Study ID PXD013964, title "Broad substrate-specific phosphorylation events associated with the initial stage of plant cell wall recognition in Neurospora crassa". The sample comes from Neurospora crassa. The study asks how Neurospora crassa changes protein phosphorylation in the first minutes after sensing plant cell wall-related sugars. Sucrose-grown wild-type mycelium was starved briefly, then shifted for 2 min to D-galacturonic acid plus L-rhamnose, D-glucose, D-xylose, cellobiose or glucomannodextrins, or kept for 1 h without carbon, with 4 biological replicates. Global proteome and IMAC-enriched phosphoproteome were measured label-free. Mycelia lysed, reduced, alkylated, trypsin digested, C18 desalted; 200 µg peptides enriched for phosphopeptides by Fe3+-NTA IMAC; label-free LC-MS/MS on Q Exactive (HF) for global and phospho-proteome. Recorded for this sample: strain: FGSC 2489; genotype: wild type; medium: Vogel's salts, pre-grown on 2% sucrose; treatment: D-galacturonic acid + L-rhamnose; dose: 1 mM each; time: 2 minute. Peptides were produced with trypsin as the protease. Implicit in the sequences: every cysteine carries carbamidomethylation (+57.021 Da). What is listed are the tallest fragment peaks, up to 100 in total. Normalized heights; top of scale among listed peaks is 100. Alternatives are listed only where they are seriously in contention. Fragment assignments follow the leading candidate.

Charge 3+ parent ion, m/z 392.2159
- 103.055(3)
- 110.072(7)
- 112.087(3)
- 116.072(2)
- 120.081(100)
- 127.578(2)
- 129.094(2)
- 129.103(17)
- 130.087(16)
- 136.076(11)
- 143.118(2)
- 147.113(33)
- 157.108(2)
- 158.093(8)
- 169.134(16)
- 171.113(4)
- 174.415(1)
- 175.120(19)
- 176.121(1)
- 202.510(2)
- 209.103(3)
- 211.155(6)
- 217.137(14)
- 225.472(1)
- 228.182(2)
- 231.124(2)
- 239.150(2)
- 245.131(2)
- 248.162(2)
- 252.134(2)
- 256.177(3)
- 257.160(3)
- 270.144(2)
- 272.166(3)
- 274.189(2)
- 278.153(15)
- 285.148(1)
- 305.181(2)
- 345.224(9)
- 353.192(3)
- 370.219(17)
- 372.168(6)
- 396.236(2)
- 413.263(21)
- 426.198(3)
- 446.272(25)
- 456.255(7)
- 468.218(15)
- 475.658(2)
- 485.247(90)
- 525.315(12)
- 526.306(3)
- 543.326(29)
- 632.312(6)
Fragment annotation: 175.12 y1 +R; 274.19 y2 +V; 345.22 y3 +A; 446.27 y4 +T; 543.33 y5 +P; 272.17 y5^2; 256.18 b2 +RV; 370.22 b3 +N; 485.25 b4 +D; 632.31 b5 +F; 157.11 y1-H2O; 158.09 y1-NH3; 257.16 y2-NH3; 525.32 y5-H2O; 239.15 b2-NH3; 120.08 b2-NH3^2; 353.19 b3-NH3; 468.22 b4-NH3; 228.18 a2; 143.12 AV-CO internal; 171.11 AV internal; 252.13 PTA-H2O internal; 270.14 PTA internal; 112.09 immonium R-NH3; 176.12 y1 13C
Interpretation: RVNDFPTAVR
Confidence in the match: 99%
Modified residues: none; Precursor mass error: +0.4 ppm; Explained intensity: 64%; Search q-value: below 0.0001; From protein: Cytochrome c oxidase subunit 6, mitochondrial (cox-6, Q01359); Residues: 96-105; Taxon: Neurospora crassa; Observed mass: 1173.626 Da; Residues the ladder does not order: R1-V2